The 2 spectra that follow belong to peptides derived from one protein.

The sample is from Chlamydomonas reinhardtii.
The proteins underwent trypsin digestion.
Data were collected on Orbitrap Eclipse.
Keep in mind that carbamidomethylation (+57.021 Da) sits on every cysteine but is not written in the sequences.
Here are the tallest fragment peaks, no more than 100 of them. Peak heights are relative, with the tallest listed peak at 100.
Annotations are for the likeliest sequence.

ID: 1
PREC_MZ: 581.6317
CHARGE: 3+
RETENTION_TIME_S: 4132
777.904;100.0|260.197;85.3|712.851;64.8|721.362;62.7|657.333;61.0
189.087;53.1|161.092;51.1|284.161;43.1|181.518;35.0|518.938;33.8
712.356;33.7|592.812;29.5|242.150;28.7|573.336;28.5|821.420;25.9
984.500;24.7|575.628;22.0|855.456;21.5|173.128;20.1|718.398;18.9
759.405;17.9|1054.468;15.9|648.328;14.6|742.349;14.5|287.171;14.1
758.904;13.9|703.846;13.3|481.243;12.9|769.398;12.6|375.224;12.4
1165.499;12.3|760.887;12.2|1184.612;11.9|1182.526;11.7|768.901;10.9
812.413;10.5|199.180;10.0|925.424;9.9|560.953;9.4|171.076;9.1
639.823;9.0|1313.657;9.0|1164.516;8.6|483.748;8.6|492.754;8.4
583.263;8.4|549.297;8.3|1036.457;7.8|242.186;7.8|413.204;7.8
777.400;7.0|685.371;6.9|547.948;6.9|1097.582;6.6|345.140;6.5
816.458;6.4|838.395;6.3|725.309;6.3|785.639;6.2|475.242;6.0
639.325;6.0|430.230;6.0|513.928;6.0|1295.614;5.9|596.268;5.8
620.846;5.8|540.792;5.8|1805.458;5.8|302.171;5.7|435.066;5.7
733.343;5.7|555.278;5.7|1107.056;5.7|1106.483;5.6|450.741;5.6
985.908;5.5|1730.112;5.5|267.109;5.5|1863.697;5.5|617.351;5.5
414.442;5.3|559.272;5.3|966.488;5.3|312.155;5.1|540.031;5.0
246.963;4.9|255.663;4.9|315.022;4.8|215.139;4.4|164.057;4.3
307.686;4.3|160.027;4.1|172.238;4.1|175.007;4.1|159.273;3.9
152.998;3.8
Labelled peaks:
260.197: y2 +LK
375.224: y3 +D
617.351: y5 +LE
718.398: y6 +T
855.456: y7 +H
984.500: y8 +E
492.754: y8++
1097.582: y9 +I
549.297: y9++
1184.612: y10 +S
592.812: y10++
1313.657: y11 +E
657.333: y11++
721.362: y12++ +Q
481.243: y12+++
777.904: y13++ +L
518.938: y13+++
821.420: y14++ +S
547.948: y14+++
189.087: b2 +TS
302.171: b3 +L
430.230: b4 +Q
559.272: b5 +E
742.349: b13++
242.186: y2-H2O
966.488: y8-H2O
483.748: y8-H2O++
648.328: y11-H2O++
712.356: y12-H2O++
712.851: y12-NH3++
768.901: y13-H2O++
769.398: y13-NH3++
812.413: y14-H2O++
171.076: b2-H2O
284.161: b3-H2O
413.204: b4-NH3
733.343: b13-H2O++
161.092: a2
575.628: p-H2O+++
215.139: int TL
242.150: int LQ
267.109: int EH
345.140: int QES
Rank 1: TSLQESIEHTLEDLK
P(correct): 99%

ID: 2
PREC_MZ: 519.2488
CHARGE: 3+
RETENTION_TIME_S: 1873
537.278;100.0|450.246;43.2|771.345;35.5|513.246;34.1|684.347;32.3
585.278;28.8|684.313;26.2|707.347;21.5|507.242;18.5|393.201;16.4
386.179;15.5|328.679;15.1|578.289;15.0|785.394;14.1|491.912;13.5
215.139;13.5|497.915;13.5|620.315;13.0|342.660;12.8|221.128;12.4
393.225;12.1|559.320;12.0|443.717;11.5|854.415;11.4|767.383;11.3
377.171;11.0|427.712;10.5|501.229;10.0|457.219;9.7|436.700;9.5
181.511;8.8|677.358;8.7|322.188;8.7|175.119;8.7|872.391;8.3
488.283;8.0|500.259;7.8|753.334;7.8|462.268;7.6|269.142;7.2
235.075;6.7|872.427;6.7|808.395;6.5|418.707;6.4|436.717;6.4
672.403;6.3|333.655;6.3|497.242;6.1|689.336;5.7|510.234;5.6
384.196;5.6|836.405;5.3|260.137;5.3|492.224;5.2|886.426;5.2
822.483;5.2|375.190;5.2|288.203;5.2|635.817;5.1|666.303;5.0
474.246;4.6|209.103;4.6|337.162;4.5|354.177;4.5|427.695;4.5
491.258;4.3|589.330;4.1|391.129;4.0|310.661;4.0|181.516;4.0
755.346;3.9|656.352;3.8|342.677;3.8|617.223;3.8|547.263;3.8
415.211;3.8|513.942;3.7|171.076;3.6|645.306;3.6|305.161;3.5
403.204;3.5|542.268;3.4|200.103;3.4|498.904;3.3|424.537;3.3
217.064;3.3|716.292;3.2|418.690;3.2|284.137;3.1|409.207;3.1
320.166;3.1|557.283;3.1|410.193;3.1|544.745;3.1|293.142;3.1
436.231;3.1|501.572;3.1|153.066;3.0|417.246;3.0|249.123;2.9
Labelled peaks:
175.119: y1 +R
322.188: y2 +F
393.225: y3 +A
450.246: y4 +G
537.278: y5 +S
269.142: y5++
684.313: y6 +M(+15.99)
342.660: y6++
771.345: y7 +S
872.391: y8 +T
436.700: y8++
249.123: b2 +TF
386.179: b3 +H
457.219: b4 +A
585.278: b5 +Q
293.142: b5++
684.347: b6 +V
342.677: b6++
785.394: b7 +T
393.201: b7++
872.427: b8 +S
436.717: b8++
510.234: b9++ +M(+15.99)
305.161: y2-NH3
260.137: y5-H2O++
620.315: y6-CH4SO
666.303: y6-H2O
310.661: y6-CH4SO++
333.655: y6-H2O++
707.347: y7-CH4SO
753.334: y7-H2O
377.171: y7-H2O++
808.395: y8-CH4SO
427.695: y8-H2O++
645.306: y12-H2O++
284.137: b5-H2O++
767.383: b7-H2O
384.196: b7-H2O++
854.415: b8-H2O
427.712: b8-H2O++
501.229: b9-H2O++
544.745: b10-H2O++
221.128: a2
557.283: a5
656.352: a6
497.915: p-CH4SO+++
513.246: p-H2O+++
200.103: int AQ
209.103: int HA
217.064: int SM(+15.99)-H2O
235.075: int SM(+15.99)
337.162: int HAQ
436.231: int HAQV
Rank 1: TFHAQVTSM(+15.99)SGAFR
P(correct): 99%

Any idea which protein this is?
AAA+ ATPase domain-containing protein (CHLRE_02g107350v5, A0A2K3E2Q0).